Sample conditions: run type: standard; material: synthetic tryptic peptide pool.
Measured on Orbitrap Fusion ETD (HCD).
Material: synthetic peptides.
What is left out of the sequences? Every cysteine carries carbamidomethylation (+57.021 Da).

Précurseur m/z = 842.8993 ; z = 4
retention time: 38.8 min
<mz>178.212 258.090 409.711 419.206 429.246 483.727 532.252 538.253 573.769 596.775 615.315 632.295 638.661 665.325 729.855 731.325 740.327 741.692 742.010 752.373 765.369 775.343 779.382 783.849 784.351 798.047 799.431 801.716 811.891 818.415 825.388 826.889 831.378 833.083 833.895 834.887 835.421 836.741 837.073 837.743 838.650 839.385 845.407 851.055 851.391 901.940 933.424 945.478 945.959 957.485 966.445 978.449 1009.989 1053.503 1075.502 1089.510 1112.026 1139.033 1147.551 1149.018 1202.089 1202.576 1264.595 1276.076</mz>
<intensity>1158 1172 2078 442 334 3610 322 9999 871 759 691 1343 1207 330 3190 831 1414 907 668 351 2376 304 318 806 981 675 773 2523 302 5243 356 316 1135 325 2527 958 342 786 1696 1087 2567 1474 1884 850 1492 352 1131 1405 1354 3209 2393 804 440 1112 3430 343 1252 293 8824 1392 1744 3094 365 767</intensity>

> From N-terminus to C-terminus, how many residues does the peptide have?
Number of residues: 30.

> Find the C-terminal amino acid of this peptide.
R, arginine.

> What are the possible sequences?
HSQHSFLEPEASESIWKTGAAPCPAEQAFR 0.99

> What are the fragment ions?
258.090 internal PC, 409.711 y(7)²⁺, 419.206 b(7)²⁺, 483.727 b(8)²⁺, 532.252 b(9)²⁺, 538.253 y(9)²⁺, 573.769 y(10)²⁺, 596.775 b(10)²⁺, 632.295 b(11)²⁺, 665.325 b(17)³⁺, 731.325 b(13)-H2O²⁺, 740.327 b(13)²⁺, 741.692 b(20)³⁺, 752.373 y(14)²⁺, 765.369 b(21)³⁺, 775.343 b(14)-NH3²⁺, 783.849 b(14)²⁺, 784.351 b(14)²⁺+i, 801.716 y(22)³⁺, 818.415 y(7), 831.378 b(15)-H2O²⁺, 838.650 precursor-NH3⁴⁺, 845.407 y(15)²⁺, 851.055 b(23)³⁺, 851.391 b(23)³⁺+i, 901.940 y(16)²⁺, 933.424 b(16)²⁺, 945.478 y(17)²⁺, 966.445 b(8), 978.449 y(8), 1009.989 y(18)²⁺, 1053.503 y(19)²⁺, 1075.502 y(9), 1112.026 b(20)²⁺, 1139.033 b(21)-NH3²⁺, 1147.551 b(21)²⁺, 1202.089 y(22)²⁺, 1202.576 y(22)²⁺+i, 1276.076 b(23)²⁺